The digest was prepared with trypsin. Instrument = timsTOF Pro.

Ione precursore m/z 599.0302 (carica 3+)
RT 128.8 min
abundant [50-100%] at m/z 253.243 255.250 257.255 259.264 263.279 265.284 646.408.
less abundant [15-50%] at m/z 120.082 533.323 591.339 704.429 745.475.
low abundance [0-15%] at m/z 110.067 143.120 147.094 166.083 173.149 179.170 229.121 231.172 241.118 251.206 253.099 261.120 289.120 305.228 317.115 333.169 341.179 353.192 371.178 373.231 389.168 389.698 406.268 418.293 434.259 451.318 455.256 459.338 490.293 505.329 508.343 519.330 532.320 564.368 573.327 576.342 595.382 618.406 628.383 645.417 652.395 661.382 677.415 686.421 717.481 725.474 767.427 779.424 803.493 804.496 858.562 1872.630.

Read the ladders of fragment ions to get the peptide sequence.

The precursor appears at m/z 599.0302 with charge 3+; its neutral mass is 1794.069 Da.

y ladder from the C-terminus, baseline water + proton = 19.018:
y1 451.318: +432.300 = K(+304.21)
y2 508.343: +57.025 = G
y3 595.382: +87.039 = S
y4 652.395: +57.013 = G
y5 767.427: +115.032 = D
Subtract the last y ion from the whole peptide (MH+): 1027.65 = an unassigned stretch

b series read N-terminus first; origin at a proton (1.007):
b1 434.259: +433.252 = E with the terminal +304.21
b2 533.323: +99.064 = V
b3 646.408: +113.085 = L/I
b4 745.475: +99.067 = V
b5 858.562: +113.087 = L/I

Across the two ladders, b 858.562 to the complement of y 767.427: 170.09 = a gap, perhaps A + V, or G + L/I

These singly charged ions give only part of the sequence: (tmtpro)-EVLVL{170.09}DGSGK(tmtpro). L is written for L/I.

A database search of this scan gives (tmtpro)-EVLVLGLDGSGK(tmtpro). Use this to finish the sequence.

Gap 170.09 -> GL (170.106)
The peptide's calculated mass is 1794.075 Da.

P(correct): 0.99
Peaks accounted for:
406.268: a1
434.259: b1
451.318: y1
505.329: a2
508.343: y2
533.323: b2
595.382: y3
618.406: a3
646.408: b3
652.395: y4
717.481: a4
745.475: b4
767.427: y5
858.562: b5